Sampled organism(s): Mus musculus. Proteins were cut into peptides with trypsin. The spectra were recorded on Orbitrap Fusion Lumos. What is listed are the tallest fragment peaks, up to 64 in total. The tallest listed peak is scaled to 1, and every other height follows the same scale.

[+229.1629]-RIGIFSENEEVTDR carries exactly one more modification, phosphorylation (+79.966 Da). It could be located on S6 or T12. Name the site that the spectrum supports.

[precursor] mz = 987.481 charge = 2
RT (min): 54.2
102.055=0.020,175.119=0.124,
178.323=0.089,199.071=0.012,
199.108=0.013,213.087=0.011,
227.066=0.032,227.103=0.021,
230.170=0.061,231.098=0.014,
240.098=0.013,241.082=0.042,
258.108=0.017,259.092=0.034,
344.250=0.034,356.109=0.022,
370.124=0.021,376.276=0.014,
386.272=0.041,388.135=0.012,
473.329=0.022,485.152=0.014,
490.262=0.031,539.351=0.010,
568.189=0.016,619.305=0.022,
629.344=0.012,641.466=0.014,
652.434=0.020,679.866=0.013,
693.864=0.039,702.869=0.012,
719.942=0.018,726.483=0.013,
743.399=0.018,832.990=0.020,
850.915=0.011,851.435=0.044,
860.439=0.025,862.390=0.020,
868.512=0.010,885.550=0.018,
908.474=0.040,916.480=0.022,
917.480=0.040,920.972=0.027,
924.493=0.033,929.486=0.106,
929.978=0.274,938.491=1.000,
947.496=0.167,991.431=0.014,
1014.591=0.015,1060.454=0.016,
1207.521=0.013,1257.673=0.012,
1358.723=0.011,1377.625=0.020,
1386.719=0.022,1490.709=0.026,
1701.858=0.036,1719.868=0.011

Compatible with y4 at 490.262, y5 at 619.305 and y7 at 862.390: S6. Not compatible: T12. The answer is S6, corresponding to [+229.1629]-RIGIFS[+79.9663]ENEEVTDR.

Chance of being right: 0.99
Labelled peaks:
| m/z | ion |
|---|---|
| 175.119 | y1 +R |
| 490.262 | y4 +VTD |
| 619.305 | y5 +E |
| 862.390 | y7 +NE |
| 991.431 | y8 +E |
| 386.272 | b1 +[+229.1629]-R |
| 1060.454 | y9-H3PO4 |
| 1207.521 | y10-H3PO4 |
| 1377.625 | y12-H3PO4 |
| 1490.709 | y13-H3PO4 |
| 539.351 | b3-NH3 |
| 652.434 | b4-NH3 |
| 885.550 | b6-H3PO4 |
| 1014.591 | b7-H3PO4 |
| 1257.673 | b9-H3PO4 |
| 629.344 | b9-H3PO4 2+ |
| 1386.719 | b10-H3PO4 |
| 693.864 | b10-H3PO4 2+ |
| 743.399 | b11-H3PO4 2+ |
| 1701.858 | b13-H3PO4 |
| 851.435 | b13-H3PO4 2+ |
| 938.491 | precursor-H3PO4 2+ |
| 231.098 | int EE-CO |
| 241.082 | int EE-H2O |
| 259.092 | int EE |
| 102.055 | E immonium |
| 230.170 | whole tag |